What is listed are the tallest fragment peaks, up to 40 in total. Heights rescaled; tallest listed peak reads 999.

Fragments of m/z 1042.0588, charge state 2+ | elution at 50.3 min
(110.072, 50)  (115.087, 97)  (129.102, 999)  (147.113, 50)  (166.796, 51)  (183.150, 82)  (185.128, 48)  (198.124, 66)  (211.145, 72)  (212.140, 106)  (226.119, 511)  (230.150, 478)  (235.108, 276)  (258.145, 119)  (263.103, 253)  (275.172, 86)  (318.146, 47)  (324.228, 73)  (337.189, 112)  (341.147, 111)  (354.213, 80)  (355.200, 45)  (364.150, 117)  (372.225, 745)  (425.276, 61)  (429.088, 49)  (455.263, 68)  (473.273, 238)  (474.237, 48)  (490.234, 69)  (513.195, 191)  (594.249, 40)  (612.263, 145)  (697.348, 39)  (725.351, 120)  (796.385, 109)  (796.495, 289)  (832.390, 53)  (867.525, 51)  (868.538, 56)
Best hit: N[+0.9840]FTKPQDGDVIAPLITPQK (very strong, 99%)
PTMs: deamidation on N1; Elemental formula: C94H151N23O30; Precursor error: +1.6 ppm; Explained intensity: 65%; Cleavages seen: 9 of 18; Source protein: Deoxynucleoside triphosphate triphosphohydrolase SAMHD1 (SAMHD1, Q9Y3Z3); Location: 577-595
Peak assignments: y1-H2O = 129.102, y3 = 372.225, y7 = 796.495, a2 = 235.108, b2 = 263.103, y4 = 473.273, int PQDGD = 513.195, int PQDGDV = 612.263, y2-NH3 = 258.145, b3 = 364.150, int PQD = 341.147, y2 = 275.172, y3-H2O = 354.213, int PLI = 324.228, y4-H2O = 455.263, int PLIT = 425.276, b7 = 832.390, y8 = 867.525, y1 = 147.113, b4-H2O = 474.237, y3-NH3 = 355.200

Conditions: Sample species: Homo sapiens. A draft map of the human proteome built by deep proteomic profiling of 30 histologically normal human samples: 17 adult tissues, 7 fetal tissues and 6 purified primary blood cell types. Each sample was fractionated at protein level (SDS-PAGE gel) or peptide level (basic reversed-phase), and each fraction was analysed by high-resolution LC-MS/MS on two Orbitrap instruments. Conditions of this sample: clinical group: histologically normal; time: adult; material: CD4+ T cells; extract: basic reversed-phase peptide fractionation; method: basic reversed-phase fractionation, LTQ Orbitrap Velos; fraction: 23. Cleaved with trypsin. Fragmentation mode: HCD.